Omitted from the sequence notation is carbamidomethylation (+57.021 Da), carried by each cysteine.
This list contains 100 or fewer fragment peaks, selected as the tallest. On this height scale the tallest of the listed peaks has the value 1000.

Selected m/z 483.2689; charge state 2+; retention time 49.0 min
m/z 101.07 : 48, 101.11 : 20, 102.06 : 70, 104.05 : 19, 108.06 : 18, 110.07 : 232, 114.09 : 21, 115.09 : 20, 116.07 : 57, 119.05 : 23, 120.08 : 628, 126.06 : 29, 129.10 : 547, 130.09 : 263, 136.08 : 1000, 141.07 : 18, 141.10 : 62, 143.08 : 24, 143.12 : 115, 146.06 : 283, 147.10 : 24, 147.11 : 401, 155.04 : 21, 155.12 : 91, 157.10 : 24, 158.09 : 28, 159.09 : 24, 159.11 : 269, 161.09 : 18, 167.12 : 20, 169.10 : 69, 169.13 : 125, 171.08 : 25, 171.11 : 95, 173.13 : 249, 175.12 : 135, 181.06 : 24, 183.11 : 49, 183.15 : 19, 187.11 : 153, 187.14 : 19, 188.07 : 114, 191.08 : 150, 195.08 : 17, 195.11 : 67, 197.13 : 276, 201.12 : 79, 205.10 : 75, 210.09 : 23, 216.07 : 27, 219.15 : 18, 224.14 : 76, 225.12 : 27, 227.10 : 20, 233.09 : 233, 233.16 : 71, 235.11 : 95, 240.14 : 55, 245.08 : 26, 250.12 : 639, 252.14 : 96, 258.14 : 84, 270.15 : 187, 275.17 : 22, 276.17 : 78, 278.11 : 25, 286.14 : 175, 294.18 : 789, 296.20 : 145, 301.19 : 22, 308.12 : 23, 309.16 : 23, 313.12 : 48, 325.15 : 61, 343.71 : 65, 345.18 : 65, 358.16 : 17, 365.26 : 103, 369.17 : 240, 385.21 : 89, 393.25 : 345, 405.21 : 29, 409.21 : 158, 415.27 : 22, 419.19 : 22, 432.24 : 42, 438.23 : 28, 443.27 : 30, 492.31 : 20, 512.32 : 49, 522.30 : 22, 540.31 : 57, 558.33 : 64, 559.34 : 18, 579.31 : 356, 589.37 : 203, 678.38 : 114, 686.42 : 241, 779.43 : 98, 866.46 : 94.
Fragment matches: y2 (294.18) | imm(F) (120.08) | y1-H2O (129.10) | y1 (147.11) | y5 (579.31) | a2 (159.11) | y1-NH3 (130.09) | b3-H2O (270.15) | internal GID (286.14) | y3 (409.21) | b2 (187.11) | y6 (678.38) | y7 (779.43) | y8 (866.46) | internal VGID (385.21) | internal TVG (258.14) | y2-H2O (276.17) | b2-H2O (169.10) | internal STVG (345.18) | internal TVG-H2O (240.14) | y4 (522.30) | imm(K) (101.11)
Best hit: VSTVGIDFK (confidence 99%)
Modified residues: none | Elemental formula: C44H72N10O14 | Calculated mass: 964.5229 Da | Explained intensity: 40% | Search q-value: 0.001 | Precursor neutral mass: 964.523 Da

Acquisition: The sample originates from Mus musculus. Enzyme: trypsin. The measurements were made on Q Exactive.